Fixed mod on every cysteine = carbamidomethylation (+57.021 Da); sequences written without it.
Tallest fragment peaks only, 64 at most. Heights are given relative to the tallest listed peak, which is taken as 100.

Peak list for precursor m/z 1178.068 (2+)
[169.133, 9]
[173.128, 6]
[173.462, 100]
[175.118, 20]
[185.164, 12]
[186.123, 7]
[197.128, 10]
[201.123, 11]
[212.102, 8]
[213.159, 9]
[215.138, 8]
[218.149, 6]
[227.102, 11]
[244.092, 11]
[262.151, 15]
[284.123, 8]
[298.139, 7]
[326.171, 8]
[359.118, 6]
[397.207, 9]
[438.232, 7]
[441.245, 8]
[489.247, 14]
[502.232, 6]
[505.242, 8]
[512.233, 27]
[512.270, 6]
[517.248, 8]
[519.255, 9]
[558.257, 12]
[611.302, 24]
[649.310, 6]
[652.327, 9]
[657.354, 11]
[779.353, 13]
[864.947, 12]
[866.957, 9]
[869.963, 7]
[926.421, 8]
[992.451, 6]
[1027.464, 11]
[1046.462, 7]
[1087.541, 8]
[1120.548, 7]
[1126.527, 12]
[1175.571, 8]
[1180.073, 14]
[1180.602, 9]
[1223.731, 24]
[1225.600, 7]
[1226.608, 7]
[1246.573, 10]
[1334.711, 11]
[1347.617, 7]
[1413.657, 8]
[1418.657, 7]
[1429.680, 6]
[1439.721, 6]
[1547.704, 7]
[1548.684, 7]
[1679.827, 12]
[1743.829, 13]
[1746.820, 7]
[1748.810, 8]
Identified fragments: 169.133 (a2) | 197.128 (b2) | 326.171 (b3) | 558.257 (y4) | 611.302 (b6) | 1046.462 (y9) | 1246.573 (y11) | 1347.617 (y12) | 1418.657 (y13) | 1547.704 (y14) | 1679.827 (y16-CH4SO) | 1743.829 (y16)
Top candidate: VPEGLDPVEATSLTCAGVTM[Oxidation]YK selected as M+1
Chance of being right: 0.90
Chemical formula: C101H164N24O36S2; Theoretical neutral mass: 2353.1182 Da; Matched intensity: 18%; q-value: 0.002; Observed mass: 2354.121 Da (M+1 peak); Order taken from the database: V1-P2, G4-D6, P7-V8, S12-L13, T14-V18, T19-K22

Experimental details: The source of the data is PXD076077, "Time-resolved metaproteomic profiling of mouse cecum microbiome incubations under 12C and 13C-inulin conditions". Cleavage enzyme: trypsin. The instrument was Orbitrap Fusion, and the fragmentation method was HCD.